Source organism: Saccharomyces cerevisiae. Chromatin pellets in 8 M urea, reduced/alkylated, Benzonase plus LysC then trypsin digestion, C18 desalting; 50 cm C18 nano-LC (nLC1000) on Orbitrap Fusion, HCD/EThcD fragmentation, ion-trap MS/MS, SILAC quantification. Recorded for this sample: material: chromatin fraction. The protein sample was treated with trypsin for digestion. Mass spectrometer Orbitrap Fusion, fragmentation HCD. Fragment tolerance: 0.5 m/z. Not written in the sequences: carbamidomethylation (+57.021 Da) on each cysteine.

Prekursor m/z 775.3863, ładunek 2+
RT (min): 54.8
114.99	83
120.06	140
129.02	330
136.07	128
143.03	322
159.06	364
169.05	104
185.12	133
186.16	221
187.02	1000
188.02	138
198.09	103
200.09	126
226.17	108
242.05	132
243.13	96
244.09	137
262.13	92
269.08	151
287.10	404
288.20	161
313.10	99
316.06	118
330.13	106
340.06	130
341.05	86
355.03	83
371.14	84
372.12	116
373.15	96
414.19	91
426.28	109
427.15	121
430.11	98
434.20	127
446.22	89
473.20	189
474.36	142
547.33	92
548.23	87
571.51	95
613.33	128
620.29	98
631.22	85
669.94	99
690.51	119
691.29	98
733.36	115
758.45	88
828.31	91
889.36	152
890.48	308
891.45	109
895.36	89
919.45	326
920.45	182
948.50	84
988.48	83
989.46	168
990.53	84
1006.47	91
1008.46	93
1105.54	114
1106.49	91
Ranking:
- AAGSASWGELFTGKPA: 99%
PTMs: none | Calculated mass: 1548.7573 Da | Precursor error: +0.5 ppm | Bond coverage: 10 of 15 | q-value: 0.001 | Protein's organism: Saccharomyces cerevisiae | Neutral mass: 1548.758 Da
Peak annotations:
187.02	y2
287.10	b4
159.06	Imm-W
919.45	y9
143.03	b2
473.20	y5
920.45	y9 iso1
269.08	b4-H2O
120.06	Imm-F
340.06	b5-H2O
613.33	b7-H2O
200.09	b3
427.15	b6-H2O
372.12	y4
733.36	y7
1105.54	y10
330.13	a5
169.05	y2-H2O
620.29	y6
1106.49	y10 iso1
631.22	b7
114.99	a2